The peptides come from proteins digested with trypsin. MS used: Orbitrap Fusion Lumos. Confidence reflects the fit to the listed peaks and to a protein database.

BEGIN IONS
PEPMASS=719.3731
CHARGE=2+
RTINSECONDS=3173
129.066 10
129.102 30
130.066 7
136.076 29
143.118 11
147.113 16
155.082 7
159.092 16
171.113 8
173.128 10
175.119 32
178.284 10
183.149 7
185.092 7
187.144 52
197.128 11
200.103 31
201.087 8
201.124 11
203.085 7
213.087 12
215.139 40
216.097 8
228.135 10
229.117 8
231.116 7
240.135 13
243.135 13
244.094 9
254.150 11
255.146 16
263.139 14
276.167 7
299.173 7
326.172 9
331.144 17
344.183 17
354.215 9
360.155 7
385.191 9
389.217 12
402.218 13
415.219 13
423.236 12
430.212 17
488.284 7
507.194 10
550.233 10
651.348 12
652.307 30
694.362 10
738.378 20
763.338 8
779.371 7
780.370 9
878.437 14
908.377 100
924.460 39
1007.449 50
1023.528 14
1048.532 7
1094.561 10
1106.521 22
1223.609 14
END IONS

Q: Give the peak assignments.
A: 147.113 [y1+], 389.217 [y4+], 488.284 [y5+], 651.348 [y6+], 738.378 [y7+], 924.460 [y8+], 1023.528 [y9+], 1094.561 [y10+], 1223.609 [y11+], 215.139 [b2+], 344.183 [b3+], 415.219 [b4+], 129.102 [y1-H2O+], 197.128 [b2-H2O+], 187.144 [a2+], 136.076 [imm. Y], 159.092 [imm. W]

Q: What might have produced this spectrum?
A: TLEAVWSYVNAGK
Match probability: 99%

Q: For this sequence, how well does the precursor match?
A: Calculated m/z 719.3723 implies an error of +1.2 ppm.

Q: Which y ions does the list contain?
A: y1, y4, y5, y6, y7, y8, y9, y10 and y11.

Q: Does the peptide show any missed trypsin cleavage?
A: There are none.

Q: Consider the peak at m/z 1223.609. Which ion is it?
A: At m/z 1223.609: y11+, corresponding to the last 11 residues (EAVWSYVNAGK), charge 1+.